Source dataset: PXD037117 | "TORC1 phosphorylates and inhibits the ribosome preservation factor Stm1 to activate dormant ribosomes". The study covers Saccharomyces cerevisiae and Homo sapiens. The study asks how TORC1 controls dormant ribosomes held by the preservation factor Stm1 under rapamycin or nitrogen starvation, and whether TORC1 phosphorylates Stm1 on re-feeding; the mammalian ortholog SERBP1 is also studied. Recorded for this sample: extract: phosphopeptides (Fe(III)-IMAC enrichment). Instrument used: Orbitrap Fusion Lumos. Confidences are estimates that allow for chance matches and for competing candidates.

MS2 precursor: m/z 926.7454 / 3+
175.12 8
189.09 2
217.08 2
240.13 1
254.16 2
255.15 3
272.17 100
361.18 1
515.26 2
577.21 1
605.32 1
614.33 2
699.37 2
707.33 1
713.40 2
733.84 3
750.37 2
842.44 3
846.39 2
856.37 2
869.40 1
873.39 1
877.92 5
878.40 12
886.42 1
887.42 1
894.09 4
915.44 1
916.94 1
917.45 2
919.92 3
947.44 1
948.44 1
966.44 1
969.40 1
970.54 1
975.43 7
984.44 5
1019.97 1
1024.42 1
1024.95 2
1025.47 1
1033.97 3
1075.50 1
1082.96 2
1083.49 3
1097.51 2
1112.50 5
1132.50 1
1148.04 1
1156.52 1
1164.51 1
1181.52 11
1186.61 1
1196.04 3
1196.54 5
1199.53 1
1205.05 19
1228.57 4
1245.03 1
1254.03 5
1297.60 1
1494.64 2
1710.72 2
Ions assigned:
175.12 → y1
189.09 → a2
217.08 → b2
254.16 → y2-H2O
255.15 → y2-NH3
272.17 → y2
515.26 → y5
577.21 → b6
614.33 → y6
713.40 → y7
750.37 → y14^2+
842.44 → y8
846.39 → b8
894.09 → parent-H3PO4^3+
919.92 → b17-H3PO4^2+
947.44 → a9
948.44 → a9 isotope
970.54 → y9
975.43 → b9
984.44 → b18-H3PO4^2+
1024.42 → b18-H2O^2+
1033.97 → b19-H3PO4^2+
1082.96 → b19^2+
1083.49 → b20-H3PO4^2+
1112.50 → b10
1132.50 → b20^2+
1181.52 → b11-H3PO4
1186.61 → y11
1205.05 → b23-H3PO4^2+
1245.03 → b23-H2O^2+
1254.03 → b23^2+
1494.64 → b14-H3PO4
1710.72 → b16-H3PO4
Best hit: SESGTDLREHS(ph)PSESEKEVVGADPR (75%); SESGTDLREHSPS(ph)ESEKEVVGADPR (20%)
Observed mass: 2777.214 Da